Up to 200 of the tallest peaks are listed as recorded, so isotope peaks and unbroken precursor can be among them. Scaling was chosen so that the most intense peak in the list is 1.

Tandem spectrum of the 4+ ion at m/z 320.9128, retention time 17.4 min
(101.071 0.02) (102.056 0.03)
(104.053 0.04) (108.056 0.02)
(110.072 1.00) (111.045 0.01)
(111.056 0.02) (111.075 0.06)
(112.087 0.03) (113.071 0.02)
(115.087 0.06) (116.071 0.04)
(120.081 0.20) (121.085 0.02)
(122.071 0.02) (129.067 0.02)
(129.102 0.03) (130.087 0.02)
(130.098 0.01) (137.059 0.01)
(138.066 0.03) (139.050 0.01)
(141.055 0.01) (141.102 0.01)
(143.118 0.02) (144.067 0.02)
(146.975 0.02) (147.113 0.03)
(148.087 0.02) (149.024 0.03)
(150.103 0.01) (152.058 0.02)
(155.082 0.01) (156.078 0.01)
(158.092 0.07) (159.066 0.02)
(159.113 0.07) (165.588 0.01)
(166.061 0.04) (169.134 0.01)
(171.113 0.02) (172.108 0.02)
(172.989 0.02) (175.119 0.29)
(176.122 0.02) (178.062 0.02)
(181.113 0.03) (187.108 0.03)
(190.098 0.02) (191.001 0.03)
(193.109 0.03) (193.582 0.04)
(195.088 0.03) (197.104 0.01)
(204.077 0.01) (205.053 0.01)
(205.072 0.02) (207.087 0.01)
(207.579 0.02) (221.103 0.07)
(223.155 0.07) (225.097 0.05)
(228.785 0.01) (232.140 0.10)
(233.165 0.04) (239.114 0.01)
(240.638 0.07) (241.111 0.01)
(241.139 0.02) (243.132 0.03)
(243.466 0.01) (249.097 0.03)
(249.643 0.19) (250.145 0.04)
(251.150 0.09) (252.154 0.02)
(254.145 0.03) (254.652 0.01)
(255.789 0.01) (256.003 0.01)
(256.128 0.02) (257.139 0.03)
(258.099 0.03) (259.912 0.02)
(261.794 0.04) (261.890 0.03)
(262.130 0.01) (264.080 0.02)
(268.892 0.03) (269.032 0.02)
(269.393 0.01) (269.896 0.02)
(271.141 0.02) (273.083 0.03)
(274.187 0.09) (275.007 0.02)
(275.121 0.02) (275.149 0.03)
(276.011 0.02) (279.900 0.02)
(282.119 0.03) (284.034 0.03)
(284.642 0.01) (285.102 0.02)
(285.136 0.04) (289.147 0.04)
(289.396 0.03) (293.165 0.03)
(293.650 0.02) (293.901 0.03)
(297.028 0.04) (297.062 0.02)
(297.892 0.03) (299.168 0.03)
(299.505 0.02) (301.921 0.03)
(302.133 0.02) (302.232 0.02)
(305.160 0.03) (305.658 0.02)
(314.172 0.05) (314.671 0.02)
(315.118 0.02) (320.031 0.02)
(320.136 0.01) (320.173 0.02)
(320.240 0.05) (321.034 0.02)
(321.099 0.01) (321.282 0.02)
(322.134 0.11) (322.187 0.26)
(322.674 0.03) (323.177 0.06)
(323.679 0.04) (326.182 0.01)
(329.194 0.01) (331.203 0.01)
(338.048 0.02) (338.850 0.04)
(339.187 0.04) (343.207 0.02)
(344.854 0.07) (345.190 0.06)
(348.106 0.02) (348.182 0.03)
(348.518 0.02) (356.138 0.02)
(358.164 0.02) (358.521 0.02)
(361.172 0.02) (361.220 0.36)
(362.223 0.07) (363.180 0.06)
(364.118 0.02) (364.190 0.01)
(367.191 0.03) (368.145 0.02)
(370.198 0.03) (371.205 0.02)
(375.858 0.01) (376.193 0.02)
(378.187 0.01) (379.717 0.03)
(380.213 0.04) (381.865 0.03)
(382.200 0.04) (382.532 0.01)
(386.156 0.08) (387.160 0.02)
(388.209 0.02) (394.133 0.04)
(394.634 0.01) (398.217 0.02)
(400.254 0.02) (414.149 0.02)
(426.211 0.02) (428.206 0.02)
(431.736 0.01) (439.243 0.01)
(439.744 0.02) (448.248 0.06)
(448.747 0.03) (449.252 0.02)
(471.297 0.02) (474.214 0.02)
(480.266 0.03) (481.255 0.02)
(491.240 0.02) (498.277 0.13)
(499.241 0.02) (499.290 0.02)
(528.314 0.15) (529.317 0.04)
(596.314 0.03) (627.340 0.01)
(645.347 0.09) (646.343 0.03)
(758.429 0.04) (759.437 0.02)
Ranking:
- M(ox)THHLFHSVR	confident
Modifications: oxidation on M1
Mass error: -1.8 ppm
Explained intensity: 51%
Bond coverage: 8 of 9
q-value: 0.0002
Precursor neutral mass: 1279.622 Da
Residues whose order the peaks leave open: M1-T2
Fragment matches:
imm. H: 110.072
y3: 361.220
y1: 175.119
imm. F: 120.081
y4(2+): 249.643
y4: 498.277
y2: 274.187
y5: 645.347
internal HL: 251.150
internal HL-CO: 223.155
internal TH-H2O: 221.103
y4-H2O(2+): 240.638
y3+i: 362.223
y8(3+): 344.854
y1-NH3: 158.092
internal SV-CO: 159.113
y7(2+): 448.248
imm. H+i: 111.075
y5(2+): 323.177
y8(3+)+i: 345.190
internal HS: 225.097
y5-H2O(2+): 314.172
imm. M: 104.053
y4(2+)+i: 250.145
y6: 758.429
internal FH: 285.136
b6(3+): 261.794
y5(2+)+i: 323.679
y4-H2O: 480.266
y6(2+): 379.717
y7(3+): 299.168
internal FH-CO: 257.139
imm. R-NH3: 112.087
y7(2+)+i: 448.747
y3(2+): 181.113
internal SV: 187.108
y5-H2O(2+)+i: 314.671
internal HLF: 398.217
imm. F+i: 121.085
y4-H2O(2+)+i: 241.139
internal HL+i: 252.154
y3-H2O: 343.207
y6+i: 759.437
y7(2+)+2i: 449.252
y3-H2O(2+): 172.108
y4-NH3: 481.255
y7(3+)+i: 299.505
internal HHL: 388.209
y1+i: 176.122
internal HS-H2O: 207.087
internal TH: 239.114
internal HS-CO: 197.104
b6(3+)+i: 262.130
y5-H2O: 627.340
y7-H2O(2+): 439.243

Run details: The sample was digested using trypsin. Instrument and fragmentation method: Q Exactive HF, HCD.